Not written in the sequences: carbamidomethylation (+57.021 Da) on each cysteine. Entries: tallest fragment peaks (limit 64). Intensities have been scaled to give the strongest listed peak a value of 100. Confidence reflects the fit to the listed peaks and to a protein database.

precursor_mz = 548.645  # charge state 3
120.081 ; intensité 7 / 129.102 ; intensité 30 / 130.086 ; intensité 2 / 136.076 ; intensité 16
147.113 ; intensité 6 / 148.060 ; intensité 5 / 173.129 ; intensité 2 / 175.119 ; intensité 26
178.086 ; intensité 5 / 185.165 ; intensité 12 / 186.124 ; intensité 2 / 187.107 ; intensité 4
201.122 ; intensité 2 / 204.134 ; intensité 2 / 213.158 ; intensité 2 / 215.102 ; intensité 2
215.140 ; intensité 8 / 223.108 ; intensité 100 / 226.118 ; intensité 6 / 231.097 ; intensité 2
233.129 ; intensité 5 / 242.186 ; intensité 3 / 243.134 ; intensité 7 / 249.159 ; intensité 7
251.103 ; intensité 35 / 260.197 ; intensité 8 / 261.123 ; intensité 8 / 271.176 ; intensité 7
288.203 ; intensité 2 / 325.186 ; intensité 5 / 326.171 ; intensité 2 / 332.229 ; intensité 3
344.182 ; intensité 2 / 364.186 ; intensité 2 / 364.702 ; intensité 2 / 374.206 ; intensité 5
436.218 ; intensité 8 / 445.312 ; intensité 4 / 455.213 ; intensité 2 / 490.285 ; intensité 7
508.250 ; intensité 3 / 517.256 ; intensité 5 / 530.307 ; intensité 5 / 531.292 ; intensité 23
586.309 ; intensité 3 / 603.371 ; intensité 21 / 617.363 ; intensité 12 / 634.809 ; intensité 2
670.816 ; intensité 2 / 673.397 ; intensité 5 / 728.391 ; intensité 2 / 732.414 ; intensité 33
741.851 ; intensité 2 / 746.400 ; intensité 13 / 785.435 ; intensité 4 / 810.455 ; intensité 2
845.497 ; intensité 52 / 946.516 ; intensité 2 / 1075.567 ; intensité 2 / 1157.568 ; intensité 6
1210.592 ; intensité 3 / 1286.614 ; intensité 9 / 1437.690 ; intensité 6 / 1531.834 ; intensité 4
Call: IKDVLESLEGDLKGK
Conf.: high, 90%
Alternatives: none in contention
Bonds covered: 10 of 14; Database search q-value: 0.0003; Observed mass: 1642.913 Da
Assignments: {"y1-H2O+": 129.10, "y1-NH3+": 130.09, "y1+": 147.11, "y2-H2O+": 186.12, "y2-NH3+": 187.11, "y2+": 204.13, "b2+": 242.19, "y3+": 332.23, "y7-H2O++": 364.70, "y4+": 445.31, "y11-NH3++": 586.31, "y6+": 617.36, "y7-H2O+": 728.39, "y7+": 746.40, "b7+": 785.44, "y9+": 946.52, "y10+": 1075.57}

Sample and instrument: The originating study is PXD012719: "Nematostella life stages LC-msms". Taxon: Nematostella vectensis. Cleavage enzyme: trypsin. Source instrument: Q Exactive. These are deconvoluted peaks, so an ion of higher charge, the precursor included, can appear at its 1+ m/z.